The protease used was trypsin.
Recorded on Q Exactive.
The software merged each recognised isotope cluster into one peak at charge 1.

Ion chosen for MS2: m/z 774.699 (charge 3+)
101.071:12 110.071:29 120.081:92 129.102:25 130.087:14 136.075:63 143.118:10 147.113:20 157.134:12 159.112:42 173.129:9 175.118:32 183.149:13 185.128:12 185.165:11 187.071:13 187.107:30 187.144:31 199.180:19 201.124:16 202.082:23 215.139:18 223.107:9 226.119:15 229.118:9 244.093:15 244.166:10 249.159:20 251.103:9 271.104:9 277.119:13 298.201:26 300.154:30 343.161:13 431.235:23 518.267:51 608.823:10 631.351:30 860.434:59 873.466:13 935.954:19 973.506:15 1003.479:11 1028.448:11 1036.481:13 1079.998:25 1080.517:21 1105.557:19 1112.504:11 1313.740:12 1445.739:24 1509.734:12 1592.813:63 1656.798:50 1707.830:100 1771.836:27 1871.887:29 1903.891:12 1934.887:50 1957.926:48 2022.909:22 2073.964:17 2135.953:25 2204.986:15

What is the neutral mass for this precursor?
Neutral mass = 3 × (m/z − 1.00728) = 2321.075 Da.

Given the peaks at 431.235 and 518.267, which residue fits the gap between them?
Gap 87.032: serine (S), residue mass 87.032.

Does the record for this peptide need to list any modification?
Yes, specifically oxidation on M9.

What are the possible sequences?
{"VSNSYDFFM[+15.9949]RGEEILSGAQR": "very strong, 99%"}

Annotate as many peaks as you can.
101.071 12 immonium Q
110.071 29 none
120.081 92 immonium F
129.102 25 none
130.087 14 none
136.075 63 immonium Y
143.118 10 none
147.113 20 none
157.134 12 none
159.112 42 a2
173.129 9 none
175.118 32 y1
183.149 13 none
185.128 12 none
185.165 11 none
187.071 13 none
187.107 30 b2
187.144 31 none
199.180 19 none
201.124 16 none
202.082 23 none
215.139 18 none
223.107 9 none
226.119 15 none
229.118 9 none
244.093 15 none
244.166 10 none
249.159 20 none
251.103 9 none
271.104 9 none
277.119 13 none
298.201 26 none
300.154 30 none
343.161 13 none
431.235 23 y4
518.267 51 y5
608.823 10 none
631.351 30 y6
860.434 59 none
873.466 13 y8
935.954 19 none
973.506 15 none
1003.479 11 none
1028.448 11 none
1036.481 13 none
1079.998 25 none
1080.517 21 none
1105.557 19 none
1112.504 11 none
1313.740 12 none
1445.739 24 y13-CH4SO
1509.734 12 y13
1592.813 63 y14-CH4SO
1656.798 50 y14
1707.830 100 y15-CH4SO
1771.836 27 y15
1871.887 29 none
1903.891 12 none
1934.887 50 y16
1957.926 48 y17-CH4SO
2022.909 22 none
2073.964 17 none
2135.953 25 y18
2204.986 15 y19-H2O